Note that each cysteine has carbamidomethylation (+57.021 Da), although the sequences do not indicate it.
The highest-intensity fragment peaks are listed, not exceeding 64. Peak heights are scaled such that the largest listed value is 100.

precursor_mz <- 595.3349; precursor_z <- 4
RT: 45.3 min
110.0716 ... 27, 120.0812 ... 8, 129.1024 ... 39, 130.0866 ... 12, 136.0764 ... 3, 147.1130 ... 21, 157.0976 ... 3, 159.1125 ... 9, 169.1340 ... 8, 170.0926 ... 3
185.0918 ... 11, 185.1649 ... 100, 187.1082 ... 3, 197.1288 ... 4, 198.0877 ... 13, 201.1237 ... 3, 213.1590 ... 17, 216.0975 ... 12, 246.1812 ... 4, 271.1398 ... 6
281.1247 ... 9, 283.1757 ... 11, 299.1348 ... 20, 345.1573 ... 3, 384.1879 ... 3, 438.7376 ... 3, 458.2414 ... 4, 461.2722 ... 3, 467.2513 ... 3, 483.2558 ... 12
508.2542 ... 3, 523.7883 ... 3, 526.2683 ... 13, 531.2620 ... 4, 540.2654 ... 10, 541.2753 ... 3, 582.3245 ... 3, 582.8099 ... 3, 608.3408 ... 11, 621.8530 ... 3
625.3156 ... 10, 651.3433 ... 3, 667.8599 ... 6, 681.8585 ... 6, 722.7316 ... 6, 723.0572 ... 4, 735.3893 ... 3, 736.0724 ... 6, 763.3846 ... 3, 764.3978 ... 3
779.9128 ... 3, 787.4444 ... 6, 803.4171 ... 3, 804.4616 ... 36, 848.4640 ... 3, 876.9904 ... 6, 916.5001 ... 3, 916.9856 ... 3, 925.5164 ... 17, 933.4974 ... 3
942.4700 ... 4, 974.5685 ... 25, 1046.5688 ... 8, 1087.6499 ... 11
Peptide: LVGGTTPGKGGQTHLGLPVFNTVK - 90%
Molecular formula: C107H176N30O31
Calculated mass: 2377.3118 Da
Precursor error: -0.5 ppm
Share of listed intensity explained: 67%
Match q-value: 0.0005
Measured neutral mass: 2377.310 Da
Residues whose order the peaks leave open: L1-V2, G3-P7, G8-G11, Q12-H14, G16-L17, P18-V19, N21-T22
Fragment matches:
110.0716 ... 27 imm. H, 120.0812 ... 8 imm. F, 129.1024 ... 39 y1-H2O, 130.0866 ... 12 y1-NH3, 136.0764 ... 3 unassigned, 147.1130 ... 21 y1, 157.0976 ... 3 int VG, 159.1125 ... 9 unassigned, 169.1340 ... 8 int PV-CO, 170.0926 ... 3 unassigned
185.0918 ... 11 unassigned, 185.1649 ... 100 a2, 187.1082 ... 3 unassigned, 197.1288 ... 4 int PV, 198.0877 ... 13 int NT-H2O, 201.1237 ... 3 int TV, 213.1590 ... 17 b2, 216.0975 ... 12 int NT, 246.1812 ... 4 y2, 271.1398 ... 6 unassigned
281.1247 ... 9 unassigned, 283.1757 ... 11 int PGK, 299.1348 ... 20 unassigned, 345.1573 ... 3 unassigned, 384.1879 ... 3 unassigned, 438.7376 ... 3 unassigned, 458.2414 ... 4 int PVFN, 461.2722 ... 3 y4, 467.2513 ... 3 unassigned, 483.2558 ... 12 unassigned
508.2542 ... 3 unassigned, 523.7883 ... 3 unassigned, 526.2683 ... 13 unassigned, 531.2620 ... 4 unassigned, 540.2654 ... 10 unassigned, 541.2753 ... 3 unassigned, 582.3245 ... 3 unassigned, 582.8099 ... 3 unassigned, 608.3408 ... 11 y5, 621.8530 ... 3 unassigned
625.3156 ... 10 unassigned, 651.3433 ... 3 unassigned, 667.8599 ... 6 unassigned, 681.8585 ... 6 unassigned, 722.7316 ... 6 y22³⁺, 723.0572 ... 4 unassigned, 735.3893 ... 3 unassigned, 736.0724 ... 6 unassigned, 763.3846 ... 3 unassigned, 764.3978 ... 3 unassigned
779.9128 ... 3 unassigned, 787.4444 ... 6 unassigned, 803.4171 ... 3 unassigned, 804.4616 ... 36 y7, 848.4640 ... 3 unassigned, 876.9904 ... 6 y17²⁺, 916.5001 ... 3 unassigned, 916.9856 ... 3 unassigned, 925.5164 ... 17 b11, 933.4974 ... 3 unassigned
942.4700 ... 4 unassigned, 974.5685 ... 25 y9, 1046.5688 ... 8 y21-NH3²⁺, 1087.6499 ... 11 y10

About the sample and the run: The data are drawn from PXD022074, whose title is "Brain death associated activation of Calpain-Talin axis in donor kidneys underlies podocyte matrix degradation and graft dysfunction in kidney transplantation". This sample is of Homo sapiens origin. Sample details: run type: fraction series; material: kidney cortex biopsy, pooled; fraction: gel slice 16. The proteins were cleaved with trypsin. The mass spectrometer was Q Exactive HF.